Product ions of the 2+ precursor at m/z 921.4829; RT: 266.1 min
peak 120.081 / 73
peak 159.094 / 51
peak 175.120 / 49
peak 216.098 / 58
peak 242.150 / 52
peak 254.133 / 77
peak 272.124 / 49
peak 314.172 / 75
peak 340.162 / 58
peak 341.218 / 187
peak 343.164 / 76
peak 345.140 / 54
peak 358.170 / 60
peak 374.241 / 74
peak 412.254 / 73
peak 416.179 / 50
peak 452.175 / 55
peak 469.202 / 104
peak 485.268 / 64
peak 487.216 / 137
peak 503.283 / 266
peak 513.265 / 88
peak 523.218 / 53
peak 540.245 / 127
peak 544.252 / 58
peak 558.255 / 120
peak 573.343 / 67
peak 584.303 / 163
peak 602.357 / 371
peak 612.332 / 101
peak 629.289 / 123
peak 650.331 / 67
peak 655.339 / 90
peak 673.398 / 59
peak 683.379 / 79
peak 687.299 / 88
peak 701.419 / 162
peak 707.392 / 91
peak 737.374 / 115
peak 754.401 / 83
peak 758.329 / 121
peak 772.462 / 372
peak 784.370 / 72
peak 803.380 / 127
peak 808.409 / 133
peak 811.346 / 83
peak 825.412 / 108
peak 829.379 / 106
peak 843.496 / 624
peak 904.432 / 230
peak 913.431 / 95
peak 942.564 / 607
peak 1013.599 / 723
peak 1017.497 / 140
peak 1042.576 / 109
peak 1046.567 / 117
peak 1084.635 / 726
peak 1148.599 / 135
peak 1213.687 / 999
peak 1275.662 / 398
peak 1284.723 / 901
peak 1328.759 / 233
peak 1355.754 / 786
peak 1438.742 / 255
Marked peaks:
y3	374.241
y4	503.283
y5	602.357
y6	701.419
y7	772.462
y8	843.496
y9	942.564
y10	1013.599
y11	1084.635
y12	1213.687
y13	1284.723
y14	1355.754
b4	358.170
b5	487.216
b6	558.255
b7	629.289
b8	758.329
b9	829.379
y4-H2O	485.268
b4-H2O	340.162
b5-H2O	469.202
b6-H2O	540.245
b9-H2O	811.346
internal SQ	216.098
internal AAV	242.150
internal EAA	272.124
internal VAAV	341.218
internal VEN	343.164
internal SQE	345.140
internal ASQE	416.179
Proposed peptides:
* AASQEAAEAAVAAVVENLK (near certain)
PTMs: none; Molecular formula: C78H132N22O29; Monoisotopic mass: 1840.9531 Da; Cleavages seen: 13 of 18; Protein: Uncharacterized protein (BN1205_057920, B9QJ77); Position in protein: 1114-1132; Taxon: Toxoplasma gondii; Neutral mass: 1840.951 Da; Order not shown by the fragments: A1-Q4, N17-K19

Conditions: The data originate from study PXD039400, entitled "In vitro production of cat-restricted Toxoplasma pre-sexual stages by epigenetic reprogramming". The study's record names Homo sapiens and Toxoplasma gondii RH. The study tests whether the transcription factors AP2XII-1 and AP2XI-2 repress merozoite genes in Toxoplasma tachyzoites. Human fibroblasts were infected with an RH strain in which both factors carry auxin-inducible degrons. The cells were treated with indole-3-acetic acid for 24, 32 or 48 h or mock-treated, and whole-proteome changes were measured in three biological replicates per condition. Sample conditions: strain: RH AP2XII-1 mAID / AP2XI-2 mAID; material: infected human foreskin fibroblast cells; genotype: AP2XII-1 and AP2XI-2 conditional double knockdown (auxin-inducible degron); treatment: indole-3-acetic acid (AP2 depletion); time: 48 h; medium: DMEM with 10% fetal bovine serum. Proteolysis was carried out with trypsin. The measurements were made on Q Exactive HF.